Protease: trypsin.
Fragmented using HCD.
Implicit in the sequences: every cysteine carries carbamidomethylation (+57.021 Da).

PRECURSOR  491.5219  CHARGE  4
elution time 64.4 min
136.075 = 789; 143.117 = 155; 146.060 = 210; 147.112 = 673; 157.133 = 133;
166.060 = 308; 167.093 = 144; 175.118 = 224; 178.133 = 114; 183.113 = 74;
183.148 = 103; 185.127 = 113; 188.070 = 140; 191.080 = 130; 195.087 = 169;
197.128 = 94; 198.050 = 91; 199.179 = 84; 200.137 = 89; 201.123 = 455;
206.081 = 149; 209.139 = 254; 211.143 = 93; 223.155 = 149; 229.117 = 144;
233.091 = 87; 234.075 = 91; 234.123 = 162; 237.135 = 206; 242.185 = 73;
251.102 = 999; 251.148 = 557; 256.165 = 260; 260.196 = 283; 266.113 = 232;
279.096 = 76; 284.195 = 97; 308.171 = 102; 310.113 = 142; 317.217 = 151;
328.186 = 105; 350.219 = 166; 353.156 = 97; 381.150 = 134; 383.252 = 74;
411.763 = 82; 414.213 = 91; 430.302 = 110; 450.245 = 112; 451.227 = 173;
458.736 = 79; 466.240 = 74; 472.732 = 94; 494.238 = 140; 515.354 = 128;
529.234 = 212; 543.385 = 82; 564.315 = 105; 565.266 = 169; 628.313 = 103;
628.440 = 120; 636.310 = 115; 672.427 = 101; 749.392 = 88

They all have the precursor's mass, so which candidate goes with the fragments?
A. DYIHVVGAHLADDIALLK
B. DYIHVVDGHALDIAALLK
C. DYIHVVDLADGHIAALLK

C, sequence DYIHVVDLADGHIAALLK. Matched b and y ion counts: 6 for A, 7 for B and 9 for C.

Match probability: 99%
Peak annotations: imm(Y) 136.075 | y1 147.112 | y2-H2O 242.185 | a2 251.102 | internal IAA 256.165 | y2 260.196 | b2 279.096 | internal GHI 308.171 | internal DGH 310.113 | internal VDL 328.186 | internal IHV 350.219 | internal ADGH 381.150 | y7++ 383.252 | y8++ 411.763 | internal YIH 414.213 | internal HVVD 451.227 | y5 515.354 | b4 529.234 | b5 628.313 | y6 628.440